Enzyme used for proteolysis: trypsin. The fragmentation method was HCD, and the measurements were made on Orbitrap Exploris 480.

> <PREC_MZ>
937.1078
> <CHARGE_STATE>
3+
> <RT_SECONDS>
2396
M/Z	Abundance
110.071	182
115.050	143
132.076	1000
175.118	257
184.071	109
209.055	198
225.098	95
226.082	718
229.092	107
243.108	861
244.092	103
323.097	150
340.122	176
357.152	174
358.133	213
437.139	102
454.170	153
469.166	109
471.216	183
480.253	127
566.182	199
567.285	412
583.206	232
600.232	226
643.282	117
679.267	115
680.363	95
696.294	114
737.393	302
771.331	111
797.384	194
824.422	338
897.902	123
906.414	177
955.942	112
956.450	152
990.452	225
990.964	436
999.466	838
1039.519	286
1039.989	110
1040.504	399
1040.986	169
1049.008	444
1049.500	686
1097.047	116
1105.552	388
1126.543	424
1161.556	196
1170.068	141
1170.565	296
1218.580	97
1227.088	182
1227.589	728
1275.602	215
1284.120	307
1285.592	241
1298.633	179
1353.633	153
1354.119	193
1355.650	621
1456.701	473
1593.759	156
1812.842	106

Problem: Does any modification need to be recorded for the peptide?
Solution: Yes, the peptide has dioxidation on W10.

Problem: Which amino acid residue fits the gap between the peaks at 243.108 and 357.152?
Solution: Gap of 114.044 observed, consistent with residue mass 114.043 for asparagine (N).

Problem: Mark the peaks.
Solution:
m/z 175.118: y1
m/z 480.253: y4
m/z 567.285: y5
m/z 680.363: y6
m/z 737.393: y7
m/z 824.422: y8
m/z 1039.519: y10
m/z 1126.543: y11
m/z 1227.589: y12
m/z 1298.633: y13
m/z 1355.650: y14
m/z 1456.701: y15
m/z 1593.759: y16
m/z 797.384: y16++
m/z 906.414: y17++
m/z 955.942: y18++
m/z 999.466: y19++
m/z 1049.008: y20++
m/z 1105.552: y21++
m/z 1170.068: y22++
m/z 1227.088: y23++
m/z 1284.120: y24++
m/z 243.108: b2
m/z 357.152: b3
m/z 600.232: b5
m/z 1353.633: b11
m/z 897.902: y17-NH3++
m/z 990.452: y19-H2O++
m/z 990.964: y19-NH3++
m/z 1039.989: y20-H2O++
m/z 1040.504: y20-NH3++
m/z 1097.047: y21-NH3++
m/z 1161.556: y22-NH3++
m/z 1218.580: y23-NH3++
m/z 1275.602: y24-NH3++
m/z 225.098: b2-H2O
m/z 226.082: b2-NH3
m/z 340.122: b3-NH3
m/z 454.170: b4-NH3
m/z 583.206: b5-NH3
m/z 696.294: b6-NH3
m/z 229.092: internal NN
m/z 244.092: internal NE
m/z 358.133: internal NNE
m/z 471.216: internal NNEL
m/z 110.071: imm(H)
m/z 956.450: y18++ isotope
m/z 1170.565: y22++ isotope

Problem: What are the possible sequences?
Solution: NQNNELVSVW[Dioxidation]HTGATSTNSGISSAFR (probable)